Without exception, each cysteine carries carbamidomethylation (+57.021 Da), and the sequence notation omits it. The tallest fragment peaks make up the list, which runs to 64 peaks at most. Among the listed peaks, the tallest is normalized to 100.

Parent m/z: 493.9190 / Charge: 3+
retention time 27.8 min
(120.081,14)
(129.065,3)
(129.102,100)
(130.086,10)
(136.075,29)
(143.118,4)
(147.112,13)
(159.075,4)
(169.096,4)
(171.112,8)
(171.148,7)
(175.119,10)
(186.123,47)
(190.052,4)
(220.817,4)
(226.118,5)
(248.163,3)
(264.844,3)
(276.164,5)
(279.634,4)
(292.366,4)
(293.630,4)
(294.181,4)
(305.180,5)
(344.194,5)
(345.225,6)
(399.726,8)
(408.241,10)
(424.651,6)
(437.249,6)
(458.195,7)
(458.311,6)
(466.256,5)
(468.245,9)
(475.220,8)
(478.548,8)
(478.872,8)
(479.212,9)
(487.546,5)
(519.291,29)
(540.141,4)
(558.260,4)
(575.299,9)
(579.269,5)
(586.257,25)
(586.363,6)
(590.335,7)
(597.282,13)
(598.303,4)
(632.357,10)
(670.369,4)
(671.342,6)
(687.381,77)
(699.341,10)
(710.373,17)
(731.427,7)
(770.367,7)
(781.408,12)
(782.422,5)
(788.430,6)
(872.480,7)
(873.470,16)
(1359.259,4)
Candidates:
1. DRGEQLAIEYGTK, probability 0.99
Molecular formula: C63H102N18O23
Theoretical neutral mass: 1478.7365 Da
Precursor mass error: -0.9 ppm
Explained intensity: 40%
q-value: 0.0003
Source protein: Rab8 (rab-8, G5EFC1)
Protein positions: 134-146
Species: Caenorhabditis elegans
Residues the ladder does not order: D1-E4
Explained peaks: y1 = 147.112, y2 = 248.163, y3 = 305.180, y4 = 468.245, y5 = 597.282, y6 = 710.373, y7 = 781.408, b4 = 458.195, b5 = 586.257, b5(2+) = 293.630, b6 = 699.341, b7 = 770.367, y1-H2O = 129.102, y1-NH3 = 130.086, y5-H2O = 579.269, a5 = 558.260, a6 = 671.342, Y immonium = 136.075

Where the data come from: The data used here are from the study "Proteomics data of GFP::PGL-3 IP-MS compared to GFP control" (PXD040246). Species sampled: Caenorhabditis elegans. Conditions of this sample: material: embryos; treatment: heat stress (26 °C); extract: GFP-Trap immunoprecipitation. Peptides were produced with trypsin as the protease. Precursors were fragmented using HCD; instrument: Orbitrap Exploris 480.